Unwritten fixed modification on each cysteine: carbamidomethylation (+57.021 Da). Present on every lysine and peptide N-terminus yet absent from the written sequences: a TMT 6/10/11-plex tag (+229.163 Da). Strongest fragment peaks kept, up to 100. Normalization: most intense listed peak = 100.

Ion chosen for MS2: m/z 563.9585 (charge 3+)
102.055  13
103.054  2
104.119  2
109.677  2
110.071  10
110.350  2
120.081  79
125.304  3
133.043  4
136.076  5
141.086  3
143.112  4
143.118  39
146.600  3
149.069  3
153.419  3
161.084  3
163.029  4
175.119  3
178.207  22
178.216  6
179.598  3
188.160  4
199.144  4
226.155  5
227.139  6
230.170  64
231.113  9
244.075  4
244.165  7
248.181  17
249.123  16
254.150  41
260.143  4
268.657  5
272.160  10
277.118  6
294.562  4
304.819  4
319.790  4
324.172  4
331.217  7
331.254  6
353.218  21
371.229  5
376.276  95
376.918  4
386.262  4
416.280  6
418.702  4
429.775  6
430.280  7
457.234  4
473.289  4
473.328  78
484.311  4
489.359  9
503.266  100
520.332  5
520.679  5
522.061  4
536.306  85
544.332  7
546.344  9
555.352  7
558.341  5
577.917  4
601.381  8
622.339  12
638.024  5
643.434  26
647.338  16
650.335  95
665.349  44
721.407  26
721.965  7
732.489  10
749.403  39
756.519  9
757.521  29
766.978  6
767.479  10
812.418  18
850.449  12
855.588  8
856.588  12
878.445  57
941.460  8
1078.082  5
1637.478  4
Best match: TGDFVEFECK
Conf.: 99%
Other possibilities: none found
Modifications: only the fixed ones | Molecular formula: C70[13C]8H118N14[15N]2O23S | Mass error: +3.0 ppm | Share of listed intensity explained: 58% | Backbone bonds with an ion: 8 of 9 | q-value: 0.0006 | Taxon: Felis catus | Observed mass: 1688.854 Da | Order not fixed by the main ion series: G2-D3
Labelled peaks:
102.06  E immonium
120.08  F immonium
133.04  C(cam) immonium
230.17  intact tag
249.12  int. EF-CO
260.14  y2-NH3^2
268.66  y2^2
277.12  int. EF
324.17  y3-H2O^2
331.22  b1
376.28  y1
503.27  b3
536.31  y2
622.34  a4
647.34  y3-H2O
650.34  b4
665.35  y3
721.41  a5
749.40  b5
812.42  y4
850.45  a6
878.45  b6
941.46  y5

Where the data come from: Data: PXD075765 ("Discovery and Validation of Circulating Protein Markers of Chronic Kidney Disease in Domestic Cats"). Taxonomy: Felis catus. Protease: trypsin. Acquisition was done on Orbitrap Fusion Lumos.